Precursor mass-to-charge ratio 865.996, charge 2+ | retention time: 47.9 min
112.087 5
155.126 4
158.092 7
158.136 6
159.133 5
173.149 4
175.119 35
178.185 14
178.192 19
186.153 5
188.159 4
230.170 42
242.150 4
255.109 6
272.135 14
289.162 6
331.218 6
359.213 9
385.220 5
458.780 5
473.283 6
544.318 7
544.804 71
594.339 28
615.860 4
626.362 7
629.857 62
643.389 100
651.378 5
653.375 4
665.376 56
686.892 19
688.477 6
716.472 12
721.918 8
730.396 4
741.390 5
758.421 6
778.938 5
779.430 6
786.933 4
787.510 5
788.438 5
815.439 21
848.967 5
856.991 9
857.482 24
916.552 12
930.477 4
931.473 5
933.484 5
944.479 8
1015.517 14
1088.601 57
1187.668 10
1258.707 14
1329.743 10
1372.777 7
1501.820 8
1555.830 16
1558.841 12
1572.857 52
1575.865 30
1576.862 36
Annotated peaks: {"imm(R-NH3)": 112.09, "y1-NH3": 158.09, "y1": 175.12, "tag ion": 230.17, "int(VAA)": 242.15, "y2-NH3": 272.14, "y2": 289.16, "a1": 331.22, "b1": 359.21, "y3-NH3": 385.22, "y4": 473.28, "y5": 544.32, "b6^2": 544.80, "b7^2": 594.34, "y6-NH3": 626.36, "b8^2": 629.86, "y6": 643.39, "b9^2": 665.38, "y11^2": 686.89, "a2": 688.48, "b2": 716.47, "b10^2": 721.92, "y7-NH3": 741.39, "y7": 758.42, "b11^2": 778.94, "b3": 787.51, "y8": 815.44, "prec-H2O^2": 856.99, "prec-NH3^2": 857.48, "b4": 916.55, "y9": 944.48, "y10": 1015.52, "b6": 1088.60, "b7": 1187.67, "b8": 1258.71, "b9": 1329.74, "y11": 1372.78}
Leading candidate: [TMT6plex]-EK[TMT6plex]AEGDVAALNR (firm, 99%)
Modified residues: a TMT 6/10/11-plex tag on the N-terminus and a TMT 6/10/11-plex tag on K2 | Molecular formula: C68[13C]8H129N19[15N]2O24 | Calculated mass: 1729.9728 Da | Share of listed intensity explained: 72% | Cleavages seen: 11 of 11 | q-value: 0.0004 | Protein: Tropomyosin alpha-4 chain (TPM4, P67936) | Position in protein: 43-54 | Protein's organism: Homo sapiens | Observed mass: 1729.977 Da | Stretches of unproven order: none

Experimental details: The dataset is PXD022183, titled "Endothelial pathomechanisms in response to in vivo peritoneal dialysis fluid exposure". Origin (species): Homo sapiens. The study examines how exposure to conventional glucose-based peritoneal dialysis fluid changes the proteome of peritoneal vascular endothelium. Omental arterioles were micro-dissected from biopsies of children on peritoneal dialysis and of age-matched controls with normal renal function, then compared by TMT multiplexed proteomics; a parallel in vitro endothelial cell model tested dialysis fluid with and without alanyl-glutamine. The digest was prepared with trypsin. Measured on Q Exactive (HCD).